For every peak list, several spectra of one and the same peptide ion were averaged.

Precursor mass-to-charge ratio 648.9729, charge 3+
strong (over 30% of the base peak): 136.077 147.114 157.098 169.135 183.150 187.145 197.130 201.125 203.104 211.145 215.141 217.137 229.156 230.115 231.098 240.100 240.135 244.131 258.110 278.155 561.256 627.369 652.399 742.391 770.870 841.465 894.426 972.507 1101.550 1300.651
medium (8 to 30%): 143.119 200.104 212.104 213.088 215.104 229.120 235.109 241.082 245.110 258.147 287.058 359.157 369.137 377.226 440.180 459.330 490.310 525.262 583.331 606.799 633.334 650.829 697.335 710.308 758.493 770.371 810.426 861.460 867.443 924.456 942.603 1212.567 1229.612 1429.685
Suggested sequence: ITE(+43.99)QEAQEMVDHLVMK
How sure: leaning, 65%
Other candidates: ITEQE(+43.99)AQEMVDHLVMK, doubtful, 35%
The doubt is over which residue is modified.
From protein: Formate acetyltransferase 1 (pflB, P09373)
Species: Escherichia coli
Matched peaks (top candidate): b2+ 215.141; y2+ 278.155; y9+ 1101.550; y8+ 972.507; y13-NH3++ 770.870; b2-H2O+ 197.130; y5+ 627.369; y1+ 147.114; y11+ 1300.651; y6+ 742.391; y7+ 841.465; a2+ 187.145; y12+ 1429.685; y3+ 377.226; y10+ 1229.612; y13-H2O++ 770.371; y10-NH3++ 606.799; y11++ 650.829; y4+ 490.310

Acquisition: The sample material stems from Escherichia coli. The technique used to fragment the peptides was HCD.